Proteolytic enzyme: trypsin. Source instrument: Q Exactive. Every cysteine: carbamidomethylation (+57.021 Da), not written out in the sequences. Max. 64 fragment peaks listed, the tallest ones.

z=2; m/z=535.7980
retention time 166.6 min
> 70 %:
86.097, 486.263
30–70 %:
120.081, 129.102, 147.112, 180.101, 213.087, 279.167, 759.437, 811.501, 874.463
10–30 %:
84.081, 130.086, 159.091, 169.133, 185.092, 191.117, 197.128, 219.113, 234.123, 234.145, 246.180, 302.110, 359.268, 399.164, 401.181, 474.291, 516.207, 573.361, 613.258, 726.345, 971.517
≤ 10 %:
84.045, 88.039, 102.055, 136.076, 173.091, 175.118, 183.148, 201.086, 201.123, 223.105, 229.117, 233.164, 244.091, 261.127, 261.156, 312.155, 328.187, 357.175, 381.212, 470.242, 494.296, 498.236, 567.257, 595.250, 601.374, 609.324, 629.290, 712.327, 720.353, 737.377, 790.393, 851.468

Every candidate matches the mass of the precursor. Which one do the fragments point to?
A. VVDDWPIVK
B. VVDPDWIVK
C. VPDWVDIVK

Result: C, VPDWVDIVK. Number of matched b and y ions: 6 for A, 6 for B and 13 for C.

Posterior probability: 99%
Annotated peaks:
* 84.081 = imm K-NH3
* 86.097 = imm L/I
* 88.039 = imm D
* 129.102 = y1-H2O
* 130.086 = y1-NH3
* 147.112 = y1
* 159.091 = imm W
* 169.133 = a2
* 185.092 = PD-CO internal
* 197.128 = b2
* 201.123 = DI-CO internal
* 213.087 = PD internal
* 229.117 = DI internal
* 246.180 = y2
* 302.110 = DW internal
* 312.155 = b3
* 328.187 = VDI internal
* 359.268 = y3
* 399.164 = PDW internal
* 401.181 = DWV internal
* 470.242 = a4
* 474.291 = y4
* 486.263 = y8²⁺
* 498.236 = b4
* 516.207 = DWVD internal
* 573.361 = y5
* 613.258 = PDWVD internal
* 712.327 = b6
* 726.345 = PDWVDI internal
* 759.437 = y6
* 874.463 = y7
* 971.517 = y8